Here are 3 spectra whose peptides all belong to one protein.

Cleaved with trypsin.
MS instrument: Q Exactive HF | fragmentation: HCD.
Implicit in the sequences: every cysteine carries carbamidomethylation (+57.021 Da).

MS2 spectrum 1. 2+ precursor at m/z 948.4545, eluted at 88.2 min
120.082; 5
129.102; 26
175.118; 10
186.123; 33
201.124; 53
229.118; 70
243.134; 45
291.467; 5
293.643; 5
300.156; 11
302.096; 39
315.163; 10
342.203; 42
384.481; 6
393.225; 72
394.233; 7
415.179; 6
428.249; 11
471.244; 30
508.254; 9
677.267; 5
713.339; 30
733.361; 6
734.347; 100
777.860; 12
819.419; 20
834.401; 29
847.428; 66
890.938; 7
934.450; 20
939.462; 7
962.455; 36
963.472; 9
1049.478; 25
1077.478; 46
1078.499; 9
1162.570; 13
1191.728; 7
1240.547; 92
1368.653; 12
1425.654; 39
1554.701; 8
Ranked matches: {"DILEGKYDDLPEDAFR": "high"}
Peak annotations: 175.118 (y1) | 393.225 (y3) | 508.254 (y4) | 734.347 (y6) | 847.428 (y7) | 962.455 (y8) | 1077.478 (y9) | 1240.547 (y10) | 1368.653 (y11) | 1425.654 (y12) | 713.339 (y12(2+)) | 1554.701 (y13) | 777.860 (y13(2+)) | 834.401 (y14(2+)) | 890.938 (y15(2+)) | 229.118 (b2) | 342.203 (b3) | 471.244 (b4) | 819.419 (b7) | 934.450 (b8) | 1049.478 (b9) | 1162.570 (b10) | 201.124 (a2) | 939.462 (parent-18(2+)) | 186.123 (internal GK) | 243.134 (internal LE) | 300.156 (internal LEG) | 315.163 (internal EGK) | 428.249 (internal LEGK) | 120.082 (immonium F)

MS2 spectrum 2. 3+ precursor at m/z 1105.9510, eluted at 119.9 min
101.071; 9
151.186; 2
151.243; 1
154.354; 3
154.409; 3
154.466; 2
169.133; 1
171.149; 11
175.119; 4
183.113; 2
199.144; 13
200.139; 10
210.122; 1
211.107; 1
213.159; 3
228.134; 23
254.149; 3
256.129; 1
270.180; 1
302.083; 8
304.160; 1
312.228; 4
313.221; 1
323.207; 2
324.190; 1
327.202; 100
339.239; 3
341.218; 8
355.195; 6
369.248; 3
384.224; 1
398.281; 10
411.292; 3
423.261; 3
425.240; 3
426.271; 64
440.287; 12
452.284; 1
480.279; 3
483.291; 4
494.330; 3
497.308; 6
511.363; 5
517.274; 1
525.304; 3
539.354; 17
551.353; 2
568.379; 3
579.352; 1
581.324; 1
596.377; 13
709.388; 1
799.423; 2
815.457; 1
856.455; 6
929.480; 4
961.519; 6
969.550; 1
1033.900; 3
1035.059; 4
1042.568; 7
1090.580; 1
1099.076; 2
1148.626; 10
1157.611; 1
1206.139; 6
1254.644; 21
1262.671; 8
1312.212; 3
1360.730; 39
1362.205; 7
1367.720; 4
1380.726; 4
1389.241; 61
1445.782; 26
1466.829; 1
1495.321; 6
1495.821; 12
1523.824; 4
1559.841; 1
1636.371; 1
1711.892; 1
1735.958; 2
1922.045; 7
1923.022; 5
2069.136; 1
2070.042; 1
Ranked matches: {"VVQVIGPVIDVQFPLSEKLPDINNALNVER": "high"}
Peak annotations: 175.119 (y1) | 304.160 (y2) | 517.274 (y4) | 929.480 (y8) | 1042.568 (y9) | 1157.611 (y10) | 1254.644 (y11) | 1367.720 (y12) | 1495.821 (y13) | 1711.892 (y15) | 856.455 (y15(2+)) | 1922.045 (y17) | 961.519 (y17(2+)) | 2069.136 (y18) | 1035.059 (y18(2+)) | 1099.076 (y19(2+)) | 1148.626 (y20(2+)) | 1206.139 (y21(2+)) | 1262.671 (y22(2+)) | 1312.212 (y23(2+)) | 1360.730 (y24(2+)) | 1389.241 (y25(2+)) | 1445.782 (y26(2+)) | 1495.321 (y27(2+)) | 199.144 (b2) | 327.202 (b3) | 426.271 (b4) | 539.354 (b5) | 596.377 (b6) | 1090.580 (y19-17(2+)) | 1380.726 (y25-17(2+)) | 579.352 (b6-17) | 171.149 (a2) | 511.363 (a5) | 568.379 (a6) | 200.139 (internal VQ-28) | 213.159 (internal VI) | 228.134 (internal VQ) | 254.149 (internal GPV) | 270.180 (internal VIG) | 339.239 (internal KLP) | 341.218 (internal QVI) | 425.240 (internal PVID) | 440.287 (internal VQVI) | 101.071 (immonium Q)

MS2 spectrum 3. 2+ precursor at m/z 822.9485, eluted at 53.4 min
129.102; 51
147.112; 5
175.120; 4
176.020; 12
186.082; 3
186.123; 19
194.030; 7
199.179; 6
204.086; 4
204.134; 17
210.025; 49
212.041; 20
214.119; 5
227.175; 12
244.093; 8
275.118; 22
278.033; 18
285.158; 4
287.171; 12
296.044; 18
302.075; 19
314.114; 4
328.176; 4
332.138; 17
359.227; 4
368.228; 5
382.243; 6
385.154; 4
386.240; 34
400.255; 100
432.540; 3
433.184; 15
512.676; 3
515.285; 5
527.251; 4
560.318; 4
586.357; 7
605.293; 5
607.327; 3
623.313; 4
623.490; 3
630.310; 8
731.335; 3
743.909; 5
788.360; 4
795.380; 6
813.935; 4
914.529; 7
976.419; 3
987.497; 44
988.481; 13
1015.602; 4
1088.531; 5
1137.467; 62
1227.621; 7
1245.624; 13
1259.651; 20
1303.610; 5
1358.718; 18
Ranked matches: {"SAKVEDTGASISVPVGK": "fairly high"}
Peak annotations: 147.112 (y1) | 204.134 (y2) | 400.255 (y4) | 586.357 (y6) | 914.529 (y10) | 1259.651 (y13) | 1358.718 (y14) | 743.909 (y15(2+)) | 287.171 (b3) | 386.240 (b4) | 515.285 (b5) | 630.310 (b6) | 1245.624 (b13) | 623.313 (b13(2+)) | 129.102 (y1-18) | 186.123 (y2-18) | 382.243 (y4-18) | 368.228 (b4-18) | 1227.621 (b13-18) | 813.935 (parent-18(2+))

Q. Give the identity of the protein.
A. ATP synthase subunit beta (atpD, A0A3S6QPJ3, Liquorilactobacillus hordei).

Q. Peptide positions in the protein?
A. VVQVIGPVIDVQFPLSEKLPDINNALNVER (6-35), SAKVEDTGASISVPVGK (68-84), DILEGKYDDLPEDAFR (434-449).

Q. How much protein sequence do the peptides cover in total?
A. The peptides cover 63 of the 467 residues, i.e. 13%.